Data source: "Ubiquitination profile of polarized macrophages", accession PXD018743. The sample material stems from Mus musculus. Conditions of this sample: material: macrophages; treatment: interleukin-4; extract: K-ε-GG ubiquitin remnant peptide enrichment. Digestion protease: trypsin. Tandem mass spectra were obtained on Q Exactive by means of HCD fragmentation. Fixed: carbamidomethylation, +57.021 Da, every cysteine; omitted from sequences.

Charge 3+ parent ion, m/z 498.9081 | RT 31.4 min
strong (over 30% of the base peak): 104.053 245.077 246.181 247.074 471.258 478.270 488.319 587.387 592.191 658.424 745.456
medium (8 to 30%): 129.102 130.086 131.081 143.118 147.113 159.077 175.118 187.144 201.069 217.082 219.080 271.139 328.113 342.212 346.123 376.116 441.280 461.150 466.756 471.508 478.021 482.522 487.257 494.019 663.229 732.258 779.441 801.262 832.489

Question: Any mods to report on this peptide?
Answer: Yes, the following: a diglycine remnant of ubiquitin on K11.

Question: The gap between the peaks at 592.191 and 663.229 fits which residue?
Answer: The residue matching the gap of 71.038 is alanine (A), residue mass 71.037.

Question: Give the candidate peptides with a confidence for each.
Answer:
1) MDETDASSAVK[+114.0429]VK, very high, 99%

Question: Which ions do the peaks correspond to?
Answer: y1 at 147.113; y2 at 246.181; y3 at 488.319; y4 at 587.387; y5 at 658.424; y6 at 745.456; y7 at 832.489; b2 at 247.074; b3 at 376.116; b5 at 592.191; b6 at 663.229; y1-H2O at 129.102; y1-NH3 at 130.086; a2 at 219.080; AS-CO internal at 131.081; AS internal at 159.077; TD internal at 217.082; DE internal at 245.077; DET-H2O internal at 328.113; VK[+114.0429] internal at 342.212; DET internal at 346.123; VK[+114.0429]V internal at 441.280; DETD internal at 461.150; imm. M at 104.053

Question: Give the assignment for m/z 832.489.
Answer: For m/z 832.489, the assignment is y7: the last 7 residues (SSAVKVK), charge 1+.

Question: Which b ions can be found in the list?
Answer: b2, b3, b5 and b6.

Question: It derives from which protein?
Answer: TAR DNA-binding protein 43 (Tardbp, Q921F2), residues 85 to 97.

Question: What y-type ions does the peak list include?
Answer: y1, y2, y3, y4, y5, y6 and y7.